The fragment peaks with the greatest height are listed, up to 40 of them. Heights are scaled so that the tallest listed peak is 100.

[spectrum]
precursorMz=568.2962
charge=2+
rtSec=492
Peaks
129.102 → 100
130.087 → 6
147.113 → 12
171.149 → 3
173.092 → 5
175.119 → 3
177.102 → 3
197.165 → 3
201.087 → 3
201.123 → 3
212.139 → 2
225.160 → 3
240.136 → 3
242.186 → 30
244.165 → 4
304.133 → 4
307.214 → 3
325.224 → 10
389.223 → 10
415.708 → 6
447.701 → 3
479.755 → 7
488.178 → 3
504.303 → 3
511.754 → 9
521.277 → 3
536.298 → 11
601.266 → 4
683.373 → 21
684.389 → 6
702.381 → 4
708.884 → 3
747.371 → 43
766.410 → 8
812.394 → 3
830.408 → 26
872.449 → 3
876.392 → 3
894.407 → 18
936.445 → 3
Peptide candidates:
- LKM(+15.99)PEM(+15.99)NIK, probability 99%
Molecular formula: C48H86N12O15S2
Error: +0.1 ppm
Backbone bonds with an ion: 6 of 8
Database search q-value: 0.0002
Precursor neutral mass: 1134.578 Da
Stretches of unproven order: P4-E5, M6-N7
Peak assignments: 147.113 (y1), 521.277 (y4), 747.371 (y6), 894.407 (y7), 511.754 (y8++), 242.186 (b2), 389.223 (b3), 876.392 (b7), 129.102 (y1-H2O), 130.087 (y1-NH3), 683.373 (y6-CH4SO), 830.408 (y7-CH4SO), 479.755 (y8-CH4SO++), 225.160 (b2-NH3), 325.224 (b3-CH4SO), 812.394 (b7-CH4SO), 536.298 (precursor-CH4SO++), 488.178 (internal-PEM(+15.99)N), 601.266 (internal-PEM(+15.99)NI)

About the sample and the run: Sample conditions: strain: H9c2. Protease: trypsin. Peptides were fragmented with HCD.